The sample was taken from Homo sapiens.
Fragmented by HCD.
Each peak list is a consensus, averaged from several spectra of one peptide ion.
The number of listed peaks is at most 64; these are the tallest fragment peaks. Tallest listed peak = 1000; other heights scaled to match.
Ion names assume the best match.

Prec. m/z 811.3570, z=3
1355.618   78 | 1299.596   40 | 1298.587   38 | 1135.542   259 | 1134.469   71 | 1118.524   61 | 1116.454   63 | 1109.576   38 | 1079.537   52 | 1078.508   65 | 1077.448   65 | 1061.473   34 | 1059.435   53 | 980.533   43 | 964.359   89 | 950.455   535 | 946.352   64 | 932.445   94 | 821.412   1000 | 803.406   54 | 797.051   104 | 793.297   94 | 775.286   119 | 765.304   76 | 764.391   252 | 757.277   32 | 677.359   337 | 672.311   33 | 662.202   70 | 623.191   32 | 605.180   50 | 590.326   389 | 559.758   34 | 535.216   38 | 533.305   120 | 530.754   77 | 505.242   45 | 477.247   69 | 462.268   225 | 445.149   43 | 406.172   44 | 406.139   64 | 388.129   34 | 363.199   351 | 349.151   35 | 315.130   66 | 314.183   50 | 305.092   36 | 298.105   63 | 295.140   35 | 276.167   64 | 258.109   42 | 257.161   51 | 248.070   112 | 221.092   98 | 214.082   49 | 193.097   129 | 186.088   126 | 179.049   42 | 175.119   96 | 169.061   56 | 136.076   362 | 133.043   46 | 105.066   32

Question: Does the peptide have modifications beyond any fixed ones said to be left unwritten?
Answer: Yes, this peptide has carbamidomethylation on C2 and carbamidomethylation on C6.

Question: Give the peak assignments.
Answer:
175.119 → y1 +R
276.167 → y2 +T
363.199 → y3 +S
462.268 → y4 +V
533.305 → y5 +A
590.326 → y6 +G
677.359 → y7 +S
764.391 → y8 +S
821.412 → y9 +G
950.455 → y10 +E
1078.508 → y11 +Q
1135.542 → y12 +G
1355.618 → y14 +GY
248.070 → b2 +SC[+57.0215]
305.092 → b3 +G
406.139 → b4 +T
623.191 → b6 +GC[+57.0215]
793.297 → b8 +GI
964.359 → b11 +GGG
1077.448 → b12 +I
1134.469 → b13 +G
803.406 → y9-18
932.445 → y10-18
530.754 → y11-18(2+)
559.758 → y12-17(2+)
388.129 → b4-18
445.149 → b5-18
605.180 → b6-18
662.202 → b7-18
775.286 → b8-18
946.352 → b11-18
1059.435 → b12-18
1116.454 → b13-18
765.304 → a8
186.088 → internal GQ
193.097 → internal GY-28
221.092 → internal GY
258.109 → internal QE
315.130 → internal GQE
349.151 → internal YGQ
406.172 → internal GYGQ
133.043 → imm C(cam)
136.076 → imm Y

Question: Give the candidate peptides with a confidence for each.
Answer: SC[+57.0215]GTGC[+57.0215]GIGGGIGYGQEGSSGAVSTR
Assignment confidence: 99%
Close rivals: none